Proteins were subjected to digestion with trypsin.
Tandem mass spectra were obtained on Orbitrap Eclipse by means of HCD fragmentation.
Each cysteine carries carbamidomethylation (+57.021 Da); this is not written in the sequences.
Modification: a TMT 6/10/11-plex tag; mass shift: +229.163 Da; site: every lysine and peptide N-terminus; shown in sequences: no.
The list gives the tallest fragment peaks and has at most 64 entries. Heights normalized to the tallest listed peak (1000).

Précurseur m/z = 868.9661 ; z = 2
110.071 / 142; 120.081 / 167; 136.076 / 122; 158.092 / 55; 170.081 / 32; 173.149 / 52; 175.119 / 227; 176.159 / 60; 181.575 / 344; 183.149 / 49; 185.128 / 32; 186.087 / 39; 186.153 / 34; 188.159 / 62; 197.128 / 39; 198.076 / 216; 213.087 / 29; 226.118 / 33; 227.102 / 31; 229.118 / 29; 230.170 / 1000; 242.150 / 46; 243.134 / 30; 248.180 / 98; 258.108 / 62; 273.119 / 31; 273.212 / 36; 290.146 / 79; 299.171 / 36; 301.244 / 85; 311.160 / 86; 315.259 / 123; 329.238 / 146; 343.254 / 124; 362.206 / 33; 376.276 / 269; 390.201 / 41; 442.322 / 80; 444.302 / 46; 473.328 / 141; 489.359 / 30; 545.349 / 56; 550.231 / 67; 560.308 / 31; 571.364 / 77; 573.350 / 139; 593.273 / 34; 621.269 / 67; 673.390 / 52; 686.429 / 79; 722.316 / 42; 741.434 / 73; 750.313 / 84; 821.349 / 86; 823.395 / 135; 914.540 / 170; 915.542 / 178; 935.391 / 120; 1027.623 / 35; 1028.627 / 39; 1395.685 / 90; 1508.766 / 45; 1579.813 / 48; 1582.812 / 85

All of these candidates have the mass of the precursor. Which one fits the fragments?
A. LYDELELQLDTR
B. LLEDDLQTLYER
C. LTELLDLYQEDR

C, i.e. LTELLDLYQEDR.

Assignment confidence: 99%
Matched peaks: 136.076 immonium Y, 158.092 y1-NH3, 175.119 y1, 230.170 intact tag, 273.119 y2-NH3, 290.146 y2, 315.259 a1, 343.254 b1, 444.302 b2, 545.349 a3, 573.350 b3, 686.429 b4, 823.395 y6, 914.540 b6, 915.542 b6 13C, 1027.623 b7, 1028.627 b7 13C